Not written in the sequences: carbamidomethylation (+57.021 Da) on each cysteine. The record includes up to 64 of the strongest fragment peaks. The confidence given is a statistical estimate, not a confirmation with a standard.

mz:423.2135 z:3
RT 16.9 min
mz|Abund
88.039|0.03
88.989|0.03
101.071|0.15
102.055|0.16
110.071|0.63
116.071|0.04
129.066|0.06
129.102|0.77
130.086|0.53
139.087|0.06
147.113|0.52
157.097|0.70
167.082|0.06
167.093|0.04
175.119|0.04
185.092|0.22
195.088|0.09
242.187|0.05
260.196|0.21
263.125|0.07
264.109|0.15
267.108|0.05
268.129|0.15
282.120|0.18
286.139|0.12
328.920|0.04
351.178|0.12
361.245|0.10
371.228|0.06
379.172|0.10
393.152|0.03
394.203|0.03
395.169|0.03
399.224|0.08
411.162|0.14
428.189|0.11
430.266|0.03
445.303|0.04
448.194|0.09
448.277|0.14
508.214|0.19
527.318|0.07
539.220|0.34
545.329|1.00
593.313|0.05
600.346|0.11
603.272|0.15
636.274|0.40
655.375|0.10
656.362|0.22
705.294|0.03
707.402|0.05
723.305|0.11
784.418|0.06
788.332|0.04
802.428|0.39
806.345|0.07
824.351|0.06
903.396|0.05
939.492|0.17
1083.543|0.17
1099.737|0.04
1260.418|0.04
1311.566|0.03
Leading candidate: SPSGHEQPSTLK 99%
Modified residues: none | Chemical formula: C53H86N16O20 | Monoisotopic mass: 1266.6204 Da | Error: -1.4 ppm | Share of listed intensity explained: 83% | Neutral mass: 1266.619 Da
Annotated peaks: 101.071 -> imm(Q) | 102.055 -> imm(E) | 110.071 -> imm(H) | 129.102 -> y1-H2O | 130.086 -> y1-NH3 | 147.113 -> y1 | 157.097 -> a2 | 167.082 -> b2-H2O | 167.093 -> internal GH-CO | 185.092 -> b2 | 195.088 -> internal GH | 242.187 -> y2-H2O | 260.196 -> y2 | 264.109 -> internal SGH-H2O | 267.108 -> internal HE | 268.129 -> internal PST-H2O | 282.120 -> internal SGH | 286.139 -> internal PST | 361.245 -> y3 | 379.172 -> internal PSGH | 394.203 -> y11³⁺ | 395.169 -> internal HEQ | 399.224 -> internal PSTL | 411.162 -> internal SGHE | 430.266 -> y4-H2O | 448.194 -> b5-H2O | 448.277 -> y4 | 508.214 -> internal PSGHE | 527.318 -> y5-H2O | 545.329 -> y5 | 636.274 -> internal PSGHEQ | 655.375 -> y6-H2O | 656.362 -> y6-NH3 | 705.294 -> b7-H2O | 723.305 -> b7 | 784.418 -> y7-H2O | 802.428 -> y7 | 939.492 -> y8 | 1083.543 -> y10

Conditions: Organism(s): Schistosoma mansoni. Adult worms perfused from mice at 45 days, fixed in RNAlater, microdissected; sonicated, RapiGest denaturation, reduction/alkylation, trypsin digestion; nano-LC-MS/MS DDA on Q Exactive HF, Orbitrap Fusion (CID/HCD) or Q Exactive (geLC). Recorded for this sample: material: esophageal fragment; time: adult, 45 days after mouse infection. The proteins had been digested by trypsin.